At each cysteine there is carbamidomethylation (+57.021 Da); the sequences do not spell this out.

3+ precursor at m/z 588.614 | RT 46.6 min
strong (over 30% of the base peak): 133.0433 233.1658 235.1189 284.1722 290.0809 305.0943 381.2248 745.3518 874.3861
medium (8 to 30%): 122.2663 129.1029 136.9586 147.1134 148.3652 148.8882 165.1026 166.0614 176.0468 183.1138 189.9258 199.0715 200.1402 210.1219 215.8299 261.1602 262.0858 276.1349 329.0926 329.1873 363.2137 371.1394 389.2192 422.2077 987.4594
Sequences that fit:
1. LFQVCEIEGCFPHK: very high
PTMs: only the fixed ones
Formula: C79H118N20O22S2
Calculated monoisotopic mass: 1762.8171 Da
Intensity explained: 70%
Bond coverage: 7 of 13
From protein: Uncharacterized protein (SMACR_03593, A0A8S9A2F0)
Residues: 297-310
Species: Sordaria macrospora
Precursor neutral mass: 1762.820 Da
Order not shown by the fragments: L1-F2, V4-I7, G9-F11
Marked peaks: 129.1029 (y1-H2O), 133.0433 (imm. C(cam)), 147.1134 (y1), 233.1658 (a2), 235.1189 (int(PH)), 261.1602 (b2), 262.0858 (int(CE-CO)), 276.1349 (int(FQ)), 284.1722 (y2), 290.0809 (int(CE)), 363.2137 (y3-H2O), 381.2248 (y3), 389.2192 (b3), 745.3518 (y6), 874.3861 (y7)

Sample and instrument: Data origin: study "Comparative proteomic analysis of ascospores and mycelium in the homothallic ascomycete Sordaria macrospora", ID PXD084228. Sample source (organism): Sordaria macrospora. Digestion of the proteins employed trypsin. The mass spectrometer used was Q Exactive HF, with HCD as the fragmentation method.